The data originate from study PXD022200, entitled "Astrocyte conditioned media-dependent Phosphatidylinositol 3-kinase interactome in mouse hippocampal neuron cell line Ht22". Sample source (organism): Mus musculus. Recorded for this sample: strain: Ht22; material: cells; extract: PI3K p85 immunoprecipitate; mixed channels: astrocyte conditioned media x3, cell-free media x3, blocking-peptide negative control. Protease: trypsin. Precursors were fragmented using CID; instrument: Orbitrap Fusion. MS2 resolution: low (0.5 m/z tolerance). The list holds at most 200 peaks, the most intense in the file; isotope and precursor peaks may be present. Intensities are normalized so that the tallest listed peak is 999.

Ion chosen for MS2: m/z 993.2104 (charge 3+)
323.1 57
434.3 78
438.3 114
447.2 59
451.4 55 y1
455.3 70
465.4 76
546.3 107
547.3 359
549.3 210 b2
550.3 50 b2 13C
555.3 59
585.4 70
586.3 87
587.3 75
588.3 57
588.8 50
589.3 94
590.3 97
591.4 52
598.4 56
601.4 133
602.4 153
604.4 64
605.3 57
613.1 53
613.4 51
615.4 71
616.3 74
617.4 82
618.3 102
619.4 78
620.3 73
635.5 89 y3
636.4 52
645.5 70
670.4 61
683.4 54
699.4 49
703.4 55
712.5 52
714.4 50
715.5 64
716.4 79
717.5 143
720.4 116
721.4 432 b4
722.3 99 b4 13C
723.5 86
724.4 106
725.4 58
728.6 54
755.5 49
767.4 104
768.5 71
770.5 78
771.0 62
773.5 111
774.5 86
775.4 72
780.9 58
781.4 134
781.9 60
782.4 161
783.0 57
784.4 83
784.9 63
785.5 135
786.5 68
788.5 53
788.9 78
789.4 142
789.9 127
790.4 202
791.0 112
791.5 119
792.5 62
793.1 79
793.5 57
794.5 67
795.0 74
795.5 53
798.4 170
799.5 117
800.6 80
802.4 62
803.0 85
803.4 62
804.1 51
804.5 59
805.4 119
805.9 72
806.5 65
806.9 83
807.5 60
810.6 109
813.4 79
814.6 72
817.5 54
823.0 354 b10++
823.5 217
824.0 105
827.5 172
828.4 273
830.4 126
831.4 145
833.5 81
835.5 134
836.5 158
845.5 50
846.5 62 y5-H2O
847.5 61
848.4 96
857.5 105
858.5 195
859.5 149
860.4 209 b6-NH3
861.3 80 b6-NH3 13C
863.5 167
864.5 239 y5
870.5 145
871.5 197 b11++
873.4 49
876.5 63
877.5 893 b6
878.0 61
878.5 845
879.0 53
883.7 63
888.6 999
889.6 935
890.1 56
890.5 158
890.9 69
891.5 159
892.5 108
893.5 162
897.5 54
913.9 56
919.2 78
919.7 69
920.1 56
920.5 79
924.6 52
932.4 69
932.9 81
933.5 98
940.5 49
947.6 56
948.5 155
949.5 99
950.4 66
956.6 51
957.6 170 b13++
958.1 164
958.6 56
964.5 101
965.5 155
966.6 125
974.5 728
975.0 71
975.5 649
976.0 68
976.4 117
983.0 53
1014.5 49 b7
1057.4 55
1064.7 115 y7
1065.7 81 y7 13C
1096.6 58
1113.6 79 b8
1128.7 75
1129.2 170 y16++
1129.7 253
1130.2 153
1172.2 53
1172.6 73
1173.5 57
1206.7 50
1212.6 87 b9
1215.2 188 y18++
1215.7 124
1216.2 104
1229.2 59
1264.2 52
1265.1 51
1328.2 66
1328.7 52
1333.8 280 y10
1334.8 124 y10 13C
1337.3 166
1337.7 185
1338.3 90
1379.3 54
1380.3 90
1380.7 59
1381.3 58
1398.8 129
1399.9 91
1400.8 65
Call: (+304.21)-EDGN(+0.98)GVHVVK(+304.21)PGDTVNDIAK(+304.21) (prob. 0.95)
Formula: C108[13C]21H213N34[15N]3O42
Precursor error: -6.4 ppm
Intensity explained: 18%
Bond coverage: 12 of 19
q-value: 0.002
Neutral mass: 2976.609 Da
Order taken from the database: E1-D2, G3-N4, G5-V6, G12-D13, T14-V15, N16-D17, I18-A19